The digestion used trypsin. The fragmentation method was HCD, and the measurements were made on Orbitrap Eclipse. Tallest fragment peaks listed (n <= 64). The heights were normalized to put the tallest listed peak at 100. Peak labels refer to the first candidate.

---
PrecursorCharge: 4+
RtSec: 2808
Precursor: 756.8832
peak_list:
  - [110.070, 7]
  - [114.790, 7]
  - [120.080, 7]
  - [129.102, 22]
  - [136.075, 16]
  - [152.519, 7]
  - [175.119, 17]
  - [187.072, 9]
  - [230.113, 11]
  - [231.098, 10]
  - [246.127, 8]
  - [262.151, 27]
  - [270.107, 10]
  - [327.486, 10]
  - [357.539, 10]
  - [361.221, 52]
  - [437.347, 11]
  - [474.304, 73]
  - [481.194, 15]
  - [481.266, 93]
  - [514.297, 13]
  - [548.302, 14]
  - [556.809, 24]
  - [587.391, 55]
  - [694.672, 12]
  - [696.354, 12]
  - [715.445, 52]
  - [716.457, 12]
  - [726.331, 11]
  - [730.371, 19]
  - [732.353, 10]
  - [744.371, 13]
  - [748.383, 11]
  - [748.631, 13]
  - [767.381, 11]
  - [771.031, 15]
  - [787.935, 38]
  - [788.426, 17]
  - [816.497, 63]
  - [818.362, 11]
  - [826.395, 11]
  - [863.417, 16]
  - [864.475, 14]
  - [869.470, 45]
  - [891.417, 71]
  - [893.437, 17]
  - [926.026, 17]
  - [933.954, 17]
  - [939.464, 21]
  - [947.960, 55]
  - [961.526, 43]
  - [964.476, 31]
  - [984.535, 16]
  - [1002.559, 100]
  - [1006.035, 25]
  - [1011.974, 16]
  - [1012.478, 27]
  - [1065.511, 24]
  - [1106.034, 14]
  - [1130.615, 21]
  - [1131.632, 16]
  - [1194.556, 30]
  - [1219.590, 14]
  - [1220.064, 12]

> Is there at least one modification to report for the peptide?
No.

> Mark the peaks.
| m/z | ion |
|---|---|
| 136.075 | imm(Y) |
| 175.119 | y1 |
| 187.072 | int AD |
| 230.113 | int QT |
| 231.098 | int TE |
| 262.151 | y2 |
| 361.221 | y3 |
| 474.304 | y4 |
| 514.297 | b5 |
| 556.809 | y10-H2O²⁺ |
| 587.391 | y5 |
| 715.445 | y6 |
| 730.371 | b7 |
| 816.497 | y7 |
| 891.417 | b17²⁺ |
| 893.437 | b8 |
| 947.960 | b18²⁺ |
| 964.476 | b9 |
| 984.535 | y9-H2O |
| 1002.559 | y9 |
| 1011.974 | b19²⁺ |
| 1012.478 | b19²⁺ iso1 |
| 1065.511 | b10 |
| 1130.615 | y10 |
| 1194.556 | b11 |
| 1219.590 | b23²⁺ |

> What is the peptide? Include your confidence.
* KSGLQTDYATEKESADGLQGETQLLVSR, high, 99%